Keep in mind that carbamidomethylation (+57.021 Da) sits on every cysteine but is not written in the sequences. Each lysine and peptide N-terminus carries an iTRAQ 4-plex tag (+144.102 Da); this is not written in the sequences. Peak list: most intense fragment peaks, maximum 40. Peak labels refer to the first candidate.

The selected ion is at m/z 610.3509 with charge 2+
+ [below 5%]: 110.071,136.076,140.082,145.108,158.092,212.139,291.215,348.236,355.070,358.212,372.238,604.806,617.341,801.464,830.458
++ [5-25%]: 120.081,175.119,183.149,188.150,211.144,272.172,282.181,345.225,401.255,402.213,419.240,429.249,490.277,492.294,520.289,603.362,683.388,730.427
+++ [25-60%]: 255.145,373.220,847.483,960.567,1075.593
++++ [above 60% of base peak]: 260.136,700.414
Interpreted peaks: 120.081 immonium F; 145.108 whole tag; 158.092 y1-NH3; 175.119 y1; 183.149 internal PI-CO; 211.144 internal PI; 255.145 y2-NH3; 260.136 b1; 272.172 y2; 282.181 internal PIA; 345.225 a2; 358.212 internal IFP; 373.220 b2; 402.213 y3-NH3; 419.240 y3; 429.249 internal FPIA; 490.277 y4; 492.294 a3; 520.289 b3; 603.362 y5; 617.341 b4; 683.388 y6-NH3; 700.414 y6; 730.427 b5; 801.464 b6; 830.458 y7-NH3; 847.483 y7; 960.567 y8
First choice: DIFPIAFPR
Chance of being right: 0.99
Modifications: only the fixed ones
Chemical formula: C57[13C]3H90N13[15N]O13
Monoisotopic mass: 1218.6883 Da
Mass error: -0.8 ppm
Backbone bonds with an ion: 8 of 8
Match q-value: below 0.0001
Measured neutral mass: 1218.687 Da
Order not fixed by the main ion series: none

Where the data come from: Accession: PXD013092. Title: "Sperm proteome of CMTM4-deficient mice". Sampled organism(s): Mus musculus. Experimental condition: material: sperm; itraq mix: Cmtm4 knockout and wild type. enzyme=trypsin. What were the spectra measured on? Q Exactive.